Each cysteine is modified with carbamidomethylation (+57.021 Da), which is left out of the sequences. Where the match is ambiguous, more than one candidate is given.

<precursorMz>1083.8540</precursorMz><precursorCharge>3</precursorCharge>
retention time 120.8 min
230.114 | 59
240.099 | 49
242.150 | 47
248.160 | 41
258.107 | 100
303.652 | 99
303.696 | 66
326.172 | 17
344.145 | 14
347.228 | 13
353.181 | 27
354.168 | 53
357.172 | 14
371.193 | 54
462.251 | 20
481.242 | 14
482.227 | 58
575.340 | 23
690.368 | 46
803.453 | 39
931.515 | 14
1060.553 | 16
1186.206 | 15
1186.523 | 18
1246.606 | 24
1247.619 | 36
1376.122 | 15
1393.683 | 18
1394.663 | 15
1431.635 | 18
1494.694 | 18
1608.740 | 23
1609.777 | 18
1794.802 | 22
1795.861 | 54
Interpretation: QEIQFADGSVEHLWN(+0.98)TFGEEQIDLDVTK - 55%; or QEIQFADGSVEHLWNTFGEEQIDLDVTK picked at isotope +1 - 30%
Deamidation and a 13C precursor both add about 1 Da.
Protein: Sucrose phosphorylase (gtfA, P10249)
Protein's organism: Streptococcus mutans
Neutral mass: 3248.540 Da
Ion assignments for the first candidate:
230.114 | 59 a2
240.099 | 49 b2-18
242.150 | 47 IQ internal
248.160 | 41 y2
258.107 | 100 b2
303.652 | 99 ?
303.696 | 66 ?
326.172 | 17 ?
344.145 | 14 DLD internal
347.228 | 13 y3
353.181 | 27 b3-18
354.168 | 53 b3-17
357.172 | 14 ?
371.193 | 54 b3
462.251 | 20 y4
481.242 | 14 b4-18
482.227 | 58 b4-17
575.340 | 23 y5
690.368 | 46 y6
803.453 | 39 y7
931.515 | 14 y8
1060.553 | 16 y9
1186.206 | 15 ?
1186.523 | 18 b11-18
1246.606 | 24 y11
1247.619 | 36 y11 13C
1376.122 | 15 y24^2
1393.683 | 18 y12
1394.663 | 15 b24^2
1431.635 | 18 y25-17^2
1494.694 | 18 ?
1608.740 | 23 ?
1609.777 | 18 y14
1794.802 | 22 ?
1795.861 | 54 y15

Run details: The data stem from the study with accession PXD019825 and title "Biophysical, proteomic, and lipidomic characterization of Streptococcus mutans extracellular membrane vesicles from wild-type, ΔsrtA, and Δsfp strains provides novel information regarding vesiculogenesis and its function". Taxonomy: Streptococcus mutans serotype C. The sample: material: cytoplasmic membrane; medium: Terleckyj defined medium; genotype: wild type. Peptides were produced with trypsin as the protease. Acquired on Q Exactive HF.